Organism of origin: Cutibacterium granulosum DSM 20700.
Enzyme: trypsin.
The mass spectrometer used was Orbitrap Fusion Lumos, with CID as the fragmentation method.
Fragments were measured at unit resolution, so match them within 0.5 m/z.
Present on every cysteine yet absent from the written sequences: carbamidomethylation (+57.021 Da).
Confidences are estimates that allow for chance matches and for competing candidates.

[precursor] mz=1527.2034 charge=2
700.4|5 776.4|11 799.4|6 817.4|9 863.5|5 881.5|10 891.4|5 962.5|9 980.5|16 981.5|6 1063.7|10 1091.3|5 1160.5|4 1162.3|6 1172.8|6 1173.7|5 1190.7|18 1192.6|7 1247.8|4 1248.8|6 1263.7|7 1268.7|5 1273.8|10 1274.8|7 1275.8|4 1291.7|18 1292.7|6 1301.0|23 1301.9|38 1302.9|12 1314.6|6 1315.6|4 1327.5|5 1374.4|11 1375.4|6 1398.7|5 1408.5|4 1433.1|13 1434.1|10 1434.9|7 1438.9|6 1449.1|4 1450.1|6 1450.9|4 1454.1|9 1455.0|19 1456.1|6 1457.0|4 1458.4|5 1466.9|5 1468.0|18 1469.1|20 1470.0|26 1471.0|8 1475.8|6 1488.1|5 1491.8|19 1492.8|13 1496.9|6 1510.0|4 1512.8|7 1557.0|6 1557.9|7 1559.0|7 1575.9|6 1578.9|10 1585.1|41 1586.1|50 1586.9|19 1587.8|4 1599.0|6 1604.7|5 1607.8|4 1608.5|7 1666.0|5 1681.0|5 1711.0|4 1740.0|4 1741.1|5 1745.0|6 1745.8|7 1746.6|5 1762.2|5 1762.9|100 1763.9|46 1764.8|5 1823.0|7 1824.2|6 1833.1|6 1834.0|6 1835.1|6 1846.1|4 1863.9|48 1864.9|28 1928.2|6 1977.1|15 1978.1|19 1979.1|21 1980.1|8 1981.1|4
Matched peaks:
ion	m/z
y(17)	1762.9
y(18)	1863.9
y(17) M+1	1763.9
y(18) M+1	1864.9
y(14)	1491.8
y(19) M+1	1978.1
b(10)	1190.7
b(11)	1291.7
b(8)	980.5
y(19)	1977.1
y(14) M+1	1492.8
y(7)	776.4
b(11)-H2O	1273.8
y(10)	1063.7
y(15)	1578.9
y(9) or b(8)-H2O	962.5
b(7)	817.4
y(11)	1192.6
y(12)	1263.7
b(11) M+1	1292.7
b(7)-H2O	799.4
b(13)	1475.8
b(8) M+1	981.5
b(10)-H2O	1172.8
y(8)	891.4
Leading candidate: VN(deam)ELCSIYPITPSSPMAETADEWSAAGR
Confidence: 0.90
Lower-ranked matches: none
Modifications: deamidation on N2
Monoisotopic mass: 3052.3794 Da
Precursor mass error: +4.2 ppm
Measured neutral mass: 3052.392 Da